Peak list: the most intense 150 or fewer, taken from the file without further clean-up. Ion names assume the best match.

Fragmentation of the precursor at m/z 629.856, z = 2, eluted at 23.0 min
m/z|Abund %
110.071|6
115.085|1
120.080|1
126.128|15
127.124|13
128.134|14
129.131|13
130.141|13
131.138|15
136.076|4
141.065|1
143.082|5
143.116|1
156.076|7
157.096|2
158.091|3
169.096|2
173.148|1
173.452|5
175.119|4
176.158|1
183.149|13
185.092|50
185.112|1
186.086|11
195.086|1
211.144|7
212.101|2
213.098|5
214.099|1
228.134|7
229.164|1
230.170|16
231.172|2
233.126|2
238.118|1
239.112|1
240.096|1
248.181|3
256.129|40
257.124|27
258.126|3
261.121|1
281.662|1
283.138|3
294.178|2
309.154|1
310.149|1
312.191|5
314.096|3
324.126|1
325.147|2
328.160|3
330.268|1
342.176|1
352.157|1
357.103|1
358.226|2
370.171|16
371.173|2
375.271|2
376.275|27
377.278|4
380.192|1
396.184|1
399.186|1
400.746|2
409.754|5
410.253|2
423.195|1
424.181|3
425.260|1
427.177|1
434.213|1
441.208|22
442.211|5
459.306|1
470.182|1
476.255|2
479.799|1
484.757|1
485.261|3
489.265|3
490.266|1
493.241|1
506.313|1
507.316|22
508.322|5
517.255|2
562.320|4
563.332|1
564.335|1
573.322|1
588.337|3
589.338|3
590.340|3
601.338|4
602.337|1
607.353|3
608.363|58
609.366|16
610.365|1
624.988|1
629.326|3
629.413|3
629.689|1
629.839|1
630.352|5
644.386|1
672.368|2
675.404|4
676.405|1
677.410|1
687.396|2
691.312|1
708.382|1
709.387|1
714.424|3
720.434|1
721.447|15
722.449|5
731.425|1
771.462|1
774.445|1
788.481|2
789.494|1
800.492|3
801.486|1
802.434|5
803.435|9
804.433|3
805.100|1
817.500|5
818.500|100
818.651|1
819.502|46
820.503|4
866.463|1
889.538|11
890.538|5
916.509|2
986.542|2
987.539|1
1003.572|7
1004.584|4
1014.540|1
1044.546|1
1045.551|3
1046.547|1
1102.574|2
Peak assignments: 115.085 internal-AA-28, 126.128 tag reporter, 127.124 tag reporter, 128.134 tag reporter, 129.131 tag reporter, 130.141 tag reporter, 131.138 tag reporter, 143.082 internal-AA, 157.096 a2, 158.091 internal-AN-28, 169.096 internal-AP, 183.149 internal-PI-28, 185.092 b2, 186.086 internal-AN, 211.144 internal-PI, 228.134 a3, 230.170 intact tag, 231.172 intact tag 13C, 238.118 b3-18, 256.129 b3, 257.124 internal-AAN, 258.126 internal-AAN 13C, 283.138 internal-NAP, 294.178 internal-PIT-18, 312.191 internal-PIT, 328.160 internal-AANA, 342.176 a4, 352.157 b4-18, 370.171 b4, 371.173 b4 13C, 376.275 y1, 377.278 y1 13C, 400.746 y5-18^2, 409.754 y5^2, 410.253 y5^2 13C, 423.195 b5-18, 424.181 b5-17, 441.208 b5, 442.211 b5 13C, 507.316 y2, 508.322 y2 13C, 608.363 y3, 609.366 y3 13C, 610.365 y3 13C2, 721.447 y4, 722.449 y4 13C, 800.492 y5-18, 818.500 y5, 819.502 y5 13C, 820.503 y5 13C2, 889.538 y6, 890.538 y6 13C, 1003.572 y7, 1004.584 y7 13C
Likeliest peptide: [Acetyl]-AAANAPITMK[TMT6plex] [very high, 99%]
Calculated mass: 1257.6954 Da | From protein: Clathrin heavy chain 2 (CHC2, Q0WLB5) | Precursor neutral mass: 1257.697 Da | Order taken from the database: A1-A2

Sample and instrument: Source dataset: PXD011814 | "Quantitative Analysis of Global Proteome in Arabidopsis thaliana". organism=Arabidopsis thaliana. Conditions of this sample: material: seedling. Proteins were cut into peptides with trypsin. Instrument and fragmentation method: Q Exactive, HCD.